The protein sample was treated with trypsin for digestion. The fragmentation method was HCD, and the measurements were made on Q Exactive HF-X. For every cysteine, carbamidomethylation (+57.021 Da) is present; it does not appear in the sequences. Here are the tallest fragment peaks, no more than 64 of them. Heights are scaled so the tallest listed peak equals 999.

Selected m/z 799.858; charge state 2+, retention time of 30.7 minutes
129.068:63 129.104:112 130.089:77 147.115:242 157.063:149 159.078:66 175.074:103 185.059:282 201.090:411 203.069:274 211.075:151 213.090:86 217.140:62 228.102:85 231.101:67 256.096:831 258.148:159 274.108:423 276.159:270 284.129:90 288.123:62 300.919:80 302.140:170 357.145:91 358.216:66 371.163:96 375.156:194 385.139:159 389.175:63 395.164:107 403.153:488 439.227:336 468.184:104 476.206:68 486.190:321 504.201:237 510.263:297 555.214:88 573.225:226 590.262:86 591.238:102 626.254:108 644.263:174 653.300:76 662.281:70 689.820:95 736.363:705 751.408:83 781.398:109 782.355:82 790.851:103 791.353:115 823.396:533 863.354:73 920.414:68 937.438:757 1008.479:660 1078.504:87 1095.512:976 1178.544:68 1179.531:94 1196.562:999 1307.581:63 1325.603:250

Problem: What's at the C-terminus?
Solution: The residue is lysine (K).

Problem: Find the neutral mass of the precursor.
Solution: The calculation (m/z − 1.00728) × 2 returns 1597.701 Da.

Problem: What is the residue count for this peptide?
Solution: 15 amino acid residues.

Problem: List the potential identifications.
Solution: N[+0.9840]SAETSANSPEAYEK
Confidence: 0.99

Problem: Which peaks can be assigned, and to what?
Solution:
y1-H2O	129.104
y1-NH3	130.089
y1	147.115
int SA	159.078
a2	175.074
b2-H2O	185.059
int AE	201.090
b2	203.069
int ET-H2O	213.090
int ET	231.101
b3-H2O	256.096
y2-H2O	258.148
b3	274.108
y2	276.159
int AET-H2O	284.129
int SAE	288.123
int AET	302.140
a4	375.156
b4-H2O	385.139
int SAET	389.175
b4	403.153
y3	439.227
a5	476.206
b5-H2O	486.190
b5	504.201
y4	510.263
b6-H2O	573.225
b6	591.238
b7-H2O	644.263
y13-H2O^2	689.820
y6	736.363
prec-H2O^2	790.851
prec-H2O^2 iso1	791.353
y7	823.396
b9	863.354
y8-NH3	920.414
y8	937.438
y9	1008.479
y10	1095.512
y11-H2O	1178.544
y11-NH3	1179.531
y11	1196.562
y12	1325.603

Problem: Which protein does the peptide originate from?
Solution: Glucose-6-phosphate 1-dehydrogenase (zwf, A0AAW8R9P3, Carnobacterium divergens), residues 409 to 423; number of other genes with the same peptide: 1.